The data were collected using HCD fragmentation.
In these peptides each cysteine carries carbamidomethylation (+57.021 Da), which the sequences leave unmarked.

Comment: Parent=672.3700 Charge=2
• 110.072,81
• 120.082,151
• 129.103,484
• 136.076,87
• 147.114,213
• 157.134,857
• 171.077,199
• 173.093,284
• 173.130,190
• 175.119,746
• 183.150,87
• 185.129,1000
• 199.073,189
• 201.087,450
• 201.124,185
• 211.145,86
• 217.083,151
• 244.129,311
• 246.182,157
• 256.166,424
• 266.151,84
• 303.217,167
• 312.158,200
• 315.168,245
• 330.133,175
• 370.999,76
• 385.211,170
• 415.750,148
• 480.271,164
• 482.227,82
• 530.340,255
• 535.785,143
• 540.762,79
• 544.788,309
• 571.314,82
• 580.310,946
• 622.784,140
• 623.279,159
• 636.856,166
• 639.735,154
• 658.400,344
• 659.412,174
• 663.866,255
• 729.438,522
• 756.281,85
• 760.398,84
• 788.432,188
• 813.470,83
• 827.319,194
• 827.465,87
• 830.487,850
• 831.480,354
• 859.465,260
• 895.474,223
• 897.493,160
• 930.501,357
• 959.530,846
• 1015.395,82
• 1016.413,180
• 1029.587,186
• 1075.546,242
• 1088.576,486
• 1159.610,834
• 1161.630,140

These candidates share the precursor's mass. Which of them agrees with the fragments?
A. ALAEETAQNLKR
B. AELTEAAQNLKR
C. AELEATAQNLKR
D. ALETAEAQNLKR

Best fit: A

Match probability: 99%
Annotated peaks:
175.119 y1 +R
303.217 y2 +K
530.340 y4 +NL
658.400 y5 +Q
729.438 y6 +A
830.487 y7 +T
415.750 y7++
959.530 y8 +E
480.271 y8++
1088.576 y9 +E
544.788 y9++
1159.610 y10 +A
580.310 y10++
636.856 y11++ +L
185.129 b2 +AL
256.166 b3 +A
385.211 b4 +E
813.470 y7-NH3
535.785 y9-H2O++
157.134 a2
173.093 int TA
201.087 int AE
330.133 int AEE